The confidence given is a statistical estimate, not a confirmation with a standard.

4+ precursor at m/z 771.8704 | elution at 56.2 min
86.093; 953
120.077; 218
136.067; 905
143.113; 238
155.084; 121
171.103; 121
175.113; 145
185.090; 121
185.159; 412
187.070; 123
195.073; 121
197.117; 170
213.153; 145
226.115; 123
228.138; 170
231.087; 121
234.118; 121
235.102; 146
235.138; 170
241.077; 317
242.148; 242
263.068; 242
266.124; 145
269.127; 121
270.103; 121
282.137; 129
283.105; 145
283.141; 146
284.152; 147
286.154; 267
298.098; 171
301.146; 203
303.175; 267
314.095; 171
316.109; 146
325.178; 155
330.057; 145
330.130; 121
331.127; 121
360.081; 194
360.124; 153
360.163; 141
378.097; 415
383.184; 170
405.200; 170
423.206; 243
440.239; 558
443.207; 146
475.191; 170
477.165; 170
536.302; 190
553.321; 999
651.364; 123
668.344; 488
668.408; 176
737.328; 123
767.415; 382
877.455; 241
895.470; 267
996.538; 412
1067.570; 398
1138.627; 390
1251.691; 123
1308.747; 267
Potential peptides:
1) IVDDM[Oxidation]FETM[Oxidation]YAEEGIGLAATQVDIHQR [99%]
Modified residues: oxidation on M5 and oxidation on M9
Error: +10.0 ppm
Explained intensity: 55%
Bonds covered: 15 of 26
Measured neutral mass: 3083.452 Da
What each peak is:
| m/z | ion |
|---|---|
| 175.113 | y1 |
| 303.175 | y2 |
| 440.239 | y3 |
| 553.321 | y4 |
| 668.344 | y5 |
| 767.415 | y6 |
| 895.470 | y7 |
| 996.538 | y8 |
| 1067.570 | y9 |
| 1138.627 | y10 |
| 1251.691 | y11 |
| 1308.747 | y12 |
| 213.153 | b2 |
| 443.207 | b4 |
| 737.328 | b6 |
| 286.154 | y2-NH3 |
| 423.206 | y3-NH3 |
| 536.302 | y4-NH3 |
| 877.455 | y7-H2O |
| 185.159 | a2 |
| 187.070 | internal EG |
| 228.138 | internal QV |
| 242.148 | internal GLA |
| 263.068 | internal DM[Oxidation] |
| 266.124 | internal HQ |
| 283.141 | internal ATQ-H2O |
| 301.146 | internal ATQ |
| 330.130 | internal VDD |
| 378.097 | internal DDM[Oxidation] |
| 477.165 | internal VDDM[Oxidation] |

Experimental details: Phosphoproteomic-style LC-MS/MS runs of what is probably Klebsiella pneumoniae, with peptides enriched by hydroxy acid-modified metal oxide chromatography (HAMMOC). Runs include enriched samples, a precipitate fraction and a magA-labelled sample set, each in duplicate. The proteins had been digested by trypsin.